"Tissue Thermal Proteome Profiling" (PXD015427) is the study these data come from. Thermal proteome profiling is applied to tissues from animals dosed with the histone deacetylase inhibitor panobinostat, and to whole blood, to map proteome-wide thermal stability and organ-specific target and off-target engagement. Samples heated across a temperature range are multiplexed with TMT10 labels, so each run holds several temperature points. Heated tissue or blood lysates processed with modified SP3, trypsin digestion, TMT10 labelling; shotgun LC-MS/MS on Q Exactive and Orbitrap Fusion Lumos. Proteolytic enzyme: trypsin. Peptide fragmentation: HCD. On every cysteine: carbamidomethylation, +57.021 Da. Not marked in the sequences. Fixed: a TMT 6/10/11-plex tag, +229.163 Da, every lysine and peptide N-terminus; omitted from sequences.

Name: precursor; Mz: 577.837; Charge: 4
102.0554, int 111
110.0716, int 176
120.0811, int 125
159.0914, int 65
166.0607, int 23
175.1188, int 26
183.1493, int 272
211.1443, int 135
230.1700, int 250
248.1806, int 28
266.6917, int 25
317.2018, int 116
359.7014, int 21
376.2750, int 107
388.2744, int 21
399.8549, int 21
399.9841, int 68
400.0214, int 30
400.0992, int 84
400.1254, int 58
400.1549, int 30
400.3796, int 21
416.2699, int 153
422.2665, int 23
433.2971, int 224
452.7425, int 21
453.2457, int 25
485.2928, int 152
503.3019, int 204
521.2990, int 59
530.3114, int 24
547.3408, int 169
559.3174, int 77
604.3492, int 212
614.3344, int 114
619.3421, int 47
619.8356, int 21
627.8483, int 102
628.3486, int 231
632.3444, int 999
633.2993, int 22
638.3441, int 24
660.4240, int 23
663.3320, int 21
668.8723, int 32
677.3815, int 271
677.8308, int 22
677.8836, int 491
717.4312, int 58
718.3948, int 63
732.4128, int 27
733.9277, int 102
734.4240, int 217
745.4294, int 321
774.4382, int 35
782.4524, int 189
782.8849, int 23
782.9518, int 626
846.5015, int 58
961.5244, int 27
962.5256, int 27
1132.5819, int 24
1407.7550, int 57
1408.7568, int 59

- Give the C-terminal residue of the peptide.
  K (lysine).

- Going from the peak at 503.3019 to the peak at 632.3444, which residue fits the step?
  The spacing comes out at 129.0425. That corresponds to glutamate (E), residue mass 129.0426.

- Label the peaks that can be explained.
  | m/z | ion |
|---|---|
| 376.28 | y1 |
| 433.30 | y2 |
| 547.34 | y3 |
| 660.42 | y4 |
| 846.50 | y5 |
| 961.52 | y6 |
| 559.32 | y7++ |
| 627.85 | y8++ |
| 677.38 | y9++ |
| 733.93 | y10++ |
| 782.45 | y11++ |
| 317.20 | b1 |
| 416.27 | b2 |
| 503.30 | b3 |
| 632.34 | b4 |
| 745.43 | b5 |
| 530.31 | y3-NH3 |
| 668.87 | y9-NH3++ |
| 485.29 | b3-H2O |
| 614.33 | b4-H2O |
| 388.27 | a2 |
| 604.35 | a4 |
| 717.43 | a5 |
| 183.15 | internal-LP-CO |
| 211.14 | internal-LP |
| 718.39 | internal-PIVHRD |
| 102.06 | imm E |
| 110.07 | imm H |
| 159.09 | imm W |
| 230.17 | cleaved tag |
| 962.53 | y6 iso1 |

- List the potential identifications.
  SVSELPIVHRDWLNGK (confidence 0.99)

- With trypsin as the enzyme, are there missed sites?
  Yes, 1: after R10.

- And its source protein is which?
  Ig gamma-2A chain C region (Igg-2a, P20760), residues 177 to 192; number of other genes with the same peptide: 3.